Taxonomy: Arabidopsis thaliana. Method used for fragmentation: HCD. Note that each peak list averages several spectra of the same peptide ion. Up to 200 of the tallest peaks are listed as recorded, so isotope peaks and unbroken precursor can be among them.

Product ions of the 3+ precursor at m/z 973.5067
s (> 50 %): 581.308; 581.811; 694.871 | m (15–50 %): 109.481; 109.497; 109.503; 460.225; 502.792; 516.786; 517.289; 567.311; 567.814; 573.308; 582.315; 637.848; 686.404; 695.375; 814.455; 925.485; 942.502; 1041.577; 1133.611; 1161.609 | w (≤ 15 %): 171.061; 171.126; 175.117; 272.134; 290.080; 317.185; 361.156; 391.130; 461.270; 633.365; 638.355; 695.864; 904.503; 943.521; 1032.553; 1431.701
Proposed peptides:
* (itraq8)-GRDTLGQEINVTC(cam)EVQQLLGNNR (prob. 0.99)
Modifications: an iTRAQ 8-plex tag on the N-terminus and carbamidomethylation on C13 | Molecular formula: C113[13C]7H204N39[15N]O42S | Share of listed intensity explained: 78% | Cleavages seen: 14 of 22 | Protein: ATP synthase subunit beta, chloroplastic (atpB, P19366) | Location: 51-73 | Protein's organism: Arabidopsis thaliana | Order not shown by the fragments: G1-D3, T4-G6, T12-E14, G20-N22
Ions assigned:
* 581.308 = b8++
* 581.811 = b8++ 13C
* 694.871 = b10++
* 516.786 = b7++
* 695.375 = b10++ 13C
* 460.225 = y4
* 573.308 = y5
* 517.289 = b7++ 13C
* 1161.609 = b8
* 1133.611 = a8
* 942.502 = y8
* 637.848 = b9++
* 582.315 = b8++ 13C2
* 925.485 = y8-NH3
* 814.455 = y7
* 1041.577 = y9
* 686.404 = y6
* 904.503 = b6
* 638.355 = b9++ 13C
* 633.365 = b3
* 175.117 = y1
* 1032.553 = b7
* 943.521 = y8 13C
* 391.130 = TC(cam)E internal
* 272.134 = y2-NH3
* 361.156 = VTC(cam) internal
* 1431.701 = y12
* 290.080 = C(cam)E internal
* 317.185 = b3++